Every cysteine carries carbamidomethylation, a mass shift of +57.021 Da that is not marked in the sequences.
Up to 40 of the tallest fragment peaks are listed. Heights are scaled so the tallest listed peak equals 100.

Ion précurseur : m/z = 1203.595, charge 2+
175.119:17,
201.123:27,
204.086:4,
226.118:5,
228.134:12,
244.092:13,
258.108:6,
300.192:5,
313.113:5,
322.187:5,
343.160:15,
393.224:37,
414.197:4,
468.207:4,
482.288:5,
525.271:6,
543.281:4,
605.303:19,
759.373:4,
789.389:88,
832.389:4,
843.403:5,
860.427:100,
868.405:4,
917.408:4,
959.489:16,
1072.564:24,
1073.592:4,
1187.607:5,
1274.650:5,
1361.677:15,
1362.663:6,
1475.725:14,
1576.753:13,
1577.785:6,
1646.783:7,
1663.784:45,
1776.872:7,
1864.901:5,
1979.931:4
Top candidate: SLVQDSLSTNSSDLVAPSPDAFR
Confidence: 99%
Modifications: none; Chemical formula: C102H164N28O39; Matched intensity: 88%; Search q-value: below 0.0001; Species: Homo sapiens; Precursor neutral mass: 2405.175 Da; Order taken from the database: S1-L2, Q4-D5, P17-S18, P19-D20
Peak assignments:
175.119:17 [y(1)],
201.123:27 [b(2)],
204.086:4 [?],
226.118:5 [?],
228.134:12 [int(VQ)],
244.092:13 [int(QD)],
258.108:6 [?],
300.192:5 [b(3)],
313.113:5 [?],
322.187:5 [y(2)],
343.160:15 [int(VQD)],
393.224:37 [y(3)],
414.197:4 [?],
468.207:4 [int(PSPDA)],
482.288:5 [?],
525.271:6 [b(5)-H2O],
543.281:4 [b(5)],
605.303:19 [y(5)],
759.373:4 [?],
789.389:88 [y(7)],
832.389:4 [y(16) 2+],
843.403:5 [y(8)-NH3],
860.427:100 [y(8)],
868.405:4 [?],
917.408:4 [?],
959.489:16 [y(9)],
1072.564:24 [y(10)],
1073.592:4 [?],
1187.607:5 [y(11)],
1274.650:5 [y(12)],
1361.677:15 [y(13)],
1362.663:6 [?],
1475.725:14 [y(14)],
1576.753:13 [y(15)],
1577.785:6 [?],
1646.783:7 [y(16)-NH3],
1663.784:45 [y(16)],
1776.872:7 [y(17)],
1864.901:5 [?],
1979.931:4 [?]

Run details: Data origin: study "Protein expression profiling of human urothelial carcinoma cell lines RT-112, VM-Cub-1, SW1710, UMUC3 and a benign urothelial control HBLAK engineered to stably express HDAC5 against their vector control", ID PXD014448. The sample originates from Homo sapiens. Recorded for this sample: strain: UM-UC-3; material: cultured cells; genotype: HDAC5 overexpression (lentiviral); health: urothelial carcinoma; medium: DMEM GlutaMAX with 10% fetal calf serum. Proteins were proteolysed with trypsin. Spectra were acquired by HCD fragmentation; the instrument was Q Exactive.